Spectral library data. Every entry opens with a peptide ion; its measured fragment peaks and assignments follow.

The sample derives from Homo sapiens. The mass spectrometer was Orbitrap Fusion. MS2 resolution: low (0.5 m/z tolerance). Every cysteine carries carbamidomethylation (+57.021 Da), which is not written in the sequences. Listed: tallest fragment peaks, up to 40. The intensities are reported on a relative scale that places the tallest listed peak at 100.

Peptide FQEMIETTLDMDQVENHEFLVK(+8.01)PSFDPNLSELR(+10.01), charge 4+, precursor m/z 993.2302
[838.4,100] <y7>, [1284.5,88] <y11>, [1285.5,70] <y11 M+1>,
[276.1,56] <b2>, [839.4,48] <y7 M+1>, [405.1,44] <b3>,
[165.0,35], [1439.4,26] <y24^2>, [1286.5,23],
[1440.3,21], [259.1,19] <b2-NH3>, [185.1,17] <y1>,
[1194.7,17] <y20^2>, [1420.6,17] <y12>, [1381.9,17] <y23^2>,
[1316.7,17], [261.1,17], [1145.7,17],
[406.1,15] <b3 M+1>, [710.9,15] <y12^2>, [298.2,15] <y2>,
[840.4,13], [1259.3,13], [536.2,13] <b4>,
[277.1,12], [1496.8,12], [1421.7,12] <y12 M+1>,
[1195.7,12], [389.1,12], [314.1,11] <y5^2>,
[233.1,11], [217.1,11], [643.3,11] <y11^2>,
[1382.8,11], [1495.9,11] <y25^2>, [642.6,10],
[1187.5,10] <y10>, [1065.4,10] <a9>, [953.5,10] <y8>,
[1144.9,10]
How sure: very high, 99%